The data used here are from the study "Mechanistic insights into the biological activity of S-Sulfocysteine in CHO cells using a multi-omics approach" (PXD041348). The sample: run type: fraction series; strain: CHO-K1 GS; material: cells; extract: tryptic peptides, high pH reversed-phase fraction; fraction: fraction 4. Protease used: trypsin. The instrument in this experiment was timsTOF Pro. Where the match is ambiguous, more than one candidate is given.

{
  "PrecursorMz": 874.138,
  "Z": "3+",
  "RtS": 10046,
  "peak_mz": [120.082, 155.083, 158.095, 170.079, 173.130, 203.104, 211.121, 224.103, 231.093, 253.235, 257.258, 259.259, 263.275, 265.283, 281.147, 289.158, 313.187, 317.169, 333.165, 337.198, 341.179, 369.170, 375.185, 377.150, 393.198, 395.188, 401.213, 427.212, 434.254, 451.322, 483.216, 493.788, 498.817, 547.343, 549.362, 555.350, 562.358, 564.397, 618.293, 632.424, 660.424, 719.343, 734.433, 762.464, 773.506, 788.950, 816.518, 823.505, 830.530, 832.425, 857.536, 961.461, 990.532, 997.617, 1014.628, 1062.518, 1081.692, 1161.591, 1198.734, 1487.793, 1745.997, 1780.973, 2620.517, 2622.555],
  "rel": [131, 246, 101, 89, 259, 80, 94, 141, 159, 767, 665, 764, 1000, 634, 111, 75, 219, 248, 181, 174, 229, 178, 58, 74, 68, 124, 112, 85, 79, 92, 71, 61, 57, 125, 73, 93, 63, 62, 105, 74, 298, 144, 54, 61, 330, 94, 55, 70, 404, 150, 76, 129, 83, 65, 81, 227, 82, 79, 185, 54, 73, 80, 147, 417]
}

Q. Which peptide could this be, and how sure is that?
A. [TMTpro]-ELLLGPSIAC[Carbamidomethyl]TVTELTSQNNR (99%)

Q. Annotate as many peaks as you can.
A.
- 158.095: y1-NH3+
- 289.158: y2+
- 434.254: b1+
- 547.343: b2+
- 618.293: y5+
- 632.424: a3+
- 660.424: b3+
- 719.343: y6+
- 773.506: b4+
- 830.530: b5+
- 832.425: y7+
- 961.461: y8+
- 1014.628: b7+
- 1062.518: y9+
- 1161.591: y10+
- 1198.734: b9+

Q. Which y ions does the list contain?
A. y2, y5, y6, y7, y8, y9 and y10.

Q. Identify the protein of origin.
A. Conserved oligomeric Golgi complex subunit 3 (I79_006527, G3H830), residues 404 to 424 (other genes whose proteins hold it: 1).

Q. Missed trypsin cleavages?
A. There are none.